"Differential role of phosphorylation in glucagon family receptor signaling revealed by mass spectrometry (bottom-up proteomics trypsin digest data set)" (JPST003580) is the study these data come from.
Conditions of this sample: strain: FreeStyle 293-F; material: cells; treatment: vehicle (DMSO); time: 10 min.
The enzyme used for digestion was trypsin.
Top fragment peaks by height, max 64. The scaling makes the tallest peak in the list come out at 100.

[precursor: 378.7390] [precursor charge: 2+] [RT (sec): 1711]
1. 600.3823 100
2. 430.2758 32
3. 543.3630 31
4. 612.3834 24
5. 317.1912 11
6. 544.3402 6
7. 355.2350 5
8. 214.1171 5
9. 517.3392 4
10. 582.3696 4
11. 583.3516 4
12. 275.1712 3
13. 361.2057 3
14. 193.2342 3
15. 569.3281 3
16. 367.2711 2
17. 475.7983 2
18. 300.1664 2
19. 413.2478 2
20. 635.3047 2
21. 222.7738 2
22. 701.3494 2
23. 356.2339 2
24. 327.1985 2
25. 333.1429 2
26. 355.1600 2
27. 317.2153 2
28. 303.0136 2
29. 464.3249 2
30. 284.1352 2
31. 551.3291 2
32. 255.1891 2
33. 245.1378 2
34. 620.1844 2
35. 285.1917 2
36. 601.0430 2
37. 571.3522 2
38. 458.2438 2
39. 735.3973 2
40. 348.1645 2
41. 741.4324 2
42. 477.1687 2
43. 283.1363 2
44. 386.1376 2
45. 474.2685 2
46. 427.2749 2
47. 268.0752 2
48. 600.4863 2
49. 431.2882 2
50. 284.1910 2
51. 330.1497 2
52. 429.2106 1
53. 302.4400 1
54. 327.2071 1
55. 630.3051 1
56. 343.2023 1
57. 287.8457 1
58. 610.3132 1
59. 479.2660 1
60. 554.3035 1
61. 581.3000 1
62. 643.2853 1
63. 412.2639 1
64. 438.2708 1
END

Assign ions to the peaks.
{"317.1912": "y3", "430.2758": "y4", "543.3630": "y5", "600.3823": "y6", "214.1171": "b2", "327.1985": "b3", "582.3696": "b6", "300.1664": "y3-NH3", "412.2639": "y4-H2O", "413.2478": "y4-NH3", "583.3516": "y6-NH3", "355.2350": "internal-GLIA"}

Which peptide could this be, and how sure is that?
* [Carbamidomethyl]-VGLIAAR	85%

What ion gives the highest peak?
At m/z 600.3823 the ion is y6, which denotes the last 6 residues (GLIAAR), charge 1+.

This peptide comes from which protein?
Large ribosomal subunit protein uL2 (RPL8, P62917), residues 235 to 241.

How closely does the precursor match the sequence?
The calculated value is m/z 378.7400, and the resulting error is -2.5 ppm.

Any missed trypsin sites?
No site was missed.